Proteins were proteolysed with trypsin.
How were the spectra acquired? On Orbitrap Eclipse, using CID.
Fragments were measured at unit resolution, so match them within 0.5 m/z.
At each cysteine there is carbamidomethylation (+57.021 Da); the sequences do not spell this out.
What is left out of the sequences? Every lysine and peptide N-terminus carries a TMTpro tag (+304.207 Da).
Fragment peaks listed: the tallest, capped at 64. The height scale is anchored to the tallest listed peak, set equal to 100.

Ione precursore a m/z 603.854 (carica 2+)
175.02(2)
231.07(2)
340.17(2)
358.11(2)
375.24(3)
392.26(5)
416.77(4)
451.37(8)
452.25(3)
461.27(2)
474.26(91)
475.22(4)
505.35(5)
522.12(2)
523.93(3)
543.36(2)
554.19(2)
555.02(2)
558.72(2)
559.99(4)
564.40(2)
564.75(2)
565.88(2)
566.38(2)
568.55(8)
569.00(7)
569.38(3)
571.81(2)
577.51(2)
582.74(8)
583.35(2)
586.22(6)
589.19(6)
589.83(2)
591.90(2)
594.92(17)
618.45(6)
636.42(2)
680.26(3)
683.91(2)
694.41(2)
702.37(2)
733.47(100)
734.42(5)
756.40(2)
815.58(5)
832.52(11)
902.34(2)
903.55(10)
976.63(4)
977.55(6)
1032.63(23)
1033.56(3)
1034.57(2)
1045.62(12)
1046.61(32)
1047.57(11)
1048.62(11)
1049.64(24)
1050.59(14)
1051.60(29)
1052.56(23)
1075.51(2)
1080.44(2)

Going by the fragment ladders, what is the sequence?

The precursor's neutral mass is 1205.693 Da, given m/z 603.854 and charge 2+.

y-ion series, C-terminus onward, starting at 19.018 (water plus a proton):
y1 175.02: +156.00 = R
y3 375.24: +200.22 = possibly A + E, or L/I + S, or T + V (order not shown)
y4 474.26: +99.02 = V
y5 589.19: +114.93 = D
y7 815.58: +226.39 = possibly E + P, or L/I + L/I (order not shown)
Remainder from the last y ion to MH+: 391.12 = S with the terminal +304.21

From a start of one proton (1.007), the b ions read from the N-terminal end:
b1 392.26: +391.25 = S with the terminal +304.21
b2 505.35: +113.09 = L/I
b3 618.45: +113.10 = L/I
b4 733.47: +115.02 = D
b5 832.52: +99.05 = V
b6 903.55: +71.03 = A
b7 1032.63: +129.08 = E
Last b ion to whole peptide (MH+, less water): 156.06 = R

The matching peptide is SLLDVAER; 1205.694 Da is its calculated mass. The ladders do not distinguish L from I.

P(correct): 99%
Assigned peaks: 175.02 (y1), 358.11 (y3-NH3), 375.24 (y3), 392.26 (b1), 474.26 (y4), 475.22 (y4 iso1), 505.35 (b2), 589.19 (y5), 594.92 (precursor-H2O^2), 618.45 (b3), 733.47 (b4), 734.42 (b4 iso1), 815.58 (y7), 832.52 (b5), 903.55 (b6), 1032.63 (b7), 1033.56 (b7 iso1)